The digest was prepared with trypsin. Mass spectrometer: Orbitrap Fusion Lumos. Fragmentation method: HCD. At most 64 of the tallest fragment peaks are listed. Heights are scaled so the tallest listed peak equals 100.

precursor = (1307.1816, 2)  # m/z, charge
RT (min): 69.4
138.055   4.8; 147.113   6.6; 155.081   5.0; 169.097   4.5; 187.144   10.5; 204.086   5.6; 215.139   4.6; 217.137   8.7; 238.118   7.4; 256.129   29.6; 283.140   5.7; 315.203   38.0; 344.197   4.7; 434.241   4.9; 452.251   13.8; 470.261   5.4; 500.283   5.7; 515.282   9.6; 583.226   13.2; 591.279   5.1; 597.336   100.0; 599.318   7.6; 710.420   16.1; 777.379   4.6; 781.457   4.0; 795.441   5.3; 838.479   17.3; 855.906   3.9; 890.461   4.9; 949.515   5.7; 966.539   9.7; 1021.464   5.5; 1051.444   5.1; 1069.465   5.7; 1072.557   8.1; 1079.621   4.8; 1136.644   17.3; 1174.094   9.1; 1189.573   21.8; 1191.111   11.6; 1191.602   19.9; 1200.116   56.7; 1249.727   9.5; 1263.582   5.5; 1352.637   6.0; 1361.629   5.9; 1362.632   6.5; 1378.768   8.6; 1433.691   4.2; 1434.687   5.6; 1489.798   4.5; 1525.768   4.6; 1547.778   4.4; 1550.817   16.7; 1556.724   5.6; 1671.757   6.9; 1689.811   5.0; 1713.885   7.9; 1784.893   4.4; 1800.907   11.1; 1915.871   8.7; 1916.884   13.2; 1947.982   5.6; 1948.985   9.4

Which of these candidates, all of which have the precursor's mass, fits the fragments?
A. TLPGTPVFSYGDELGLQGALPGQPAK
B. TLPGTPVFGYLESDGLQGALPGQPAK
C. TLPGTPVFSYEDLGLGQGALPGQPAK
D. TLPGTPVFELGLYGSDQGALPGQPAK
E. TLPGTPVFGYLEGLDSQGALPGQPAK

TLPGTPVFSYGDELGLQGALPGQPAK, labeled A.

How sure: 99%
Peak assignments:
147.113,y1
155.081,internal-PG
169.097,internal-PA
187.144,a2
215.139,b2
238.118,internal-PGT-H2O
256.129,internal-PGT
283.140,internal-PGQ
315.203,y3
344.197,internal-PVF
452.251,b5-H2O
470.261,b5
500.283,y5
597.336,y6
599.318,internal-PGTPVF
710.420,y7
781.457,y8
795.441,b8-H2O
838.479,y9
949.515,y10-NH3
966.539,y10
1072.557,y21++
1079.621,y11
1136.644,y12
1191.111,y24-H2O++
1191.602,y24-NH3++
1200.116,y24++
1249.727,y13
1378.768,y14
1550.817,y16
1713.885,y17
1800.907,y18
1947.982,y19
1948.985,y19 M+1